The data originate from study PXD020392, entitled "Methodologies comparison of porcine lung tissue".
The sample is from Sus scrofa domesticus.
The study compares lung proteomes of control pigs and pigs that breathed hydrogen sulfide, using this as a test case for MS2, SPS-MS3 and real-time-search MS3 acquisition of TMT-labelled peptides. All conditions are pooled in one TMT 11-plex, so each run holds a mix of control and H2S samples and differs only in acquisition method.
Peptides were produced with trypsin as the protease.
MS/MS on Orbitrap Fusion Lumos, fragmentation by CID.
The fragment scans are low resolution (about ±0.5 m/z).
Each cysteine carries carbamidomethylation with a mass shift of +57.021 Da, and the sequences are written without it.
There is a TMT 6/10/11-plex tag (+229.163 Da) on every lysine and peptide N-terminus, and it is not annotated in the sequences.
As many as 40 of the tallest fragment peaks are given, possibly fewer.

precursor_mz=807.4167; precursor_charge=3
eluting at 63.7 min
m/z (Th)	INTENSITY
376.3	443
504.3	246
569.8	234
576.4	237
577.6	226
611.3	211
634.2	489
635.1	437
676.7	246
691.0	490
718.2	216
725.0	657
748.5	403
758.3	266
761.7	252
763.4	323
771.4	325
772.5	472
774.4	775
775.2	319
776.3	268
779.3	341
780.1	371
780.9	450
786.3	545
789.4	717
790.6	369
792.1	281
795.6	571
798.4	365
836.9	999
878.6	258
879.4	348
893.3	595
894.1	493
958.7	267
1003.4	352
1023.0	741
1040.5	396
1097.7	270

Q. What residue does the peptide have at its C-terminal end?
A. Lysine, written K.

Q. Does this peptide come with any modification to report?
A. Nope.

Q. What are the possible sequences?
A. MAQPAHASDEIYEIMQK
Chance of being right: 99%
Next best: none

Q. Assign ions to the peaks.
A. 836.9 [b13^2+], 1023.0 [b16^2+], 893.3 [b14^2+], 691.0 [b11^2+], 634.2 [b10^2+], 772.5 [b12^2+], 376.3 [y1], 748.5 [y4], 1040.5 [y6], 958.7 [b15^2+], 504.3 [y2], 569.8 [b9^2+]

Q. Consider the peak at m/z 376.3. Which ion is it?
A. At m/z 376.3 the ion is y1, which denotes the last residue (K), charge 1+.

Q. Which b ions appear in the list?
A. b9, b10, b11, b12, b13, b14, b15 and b16.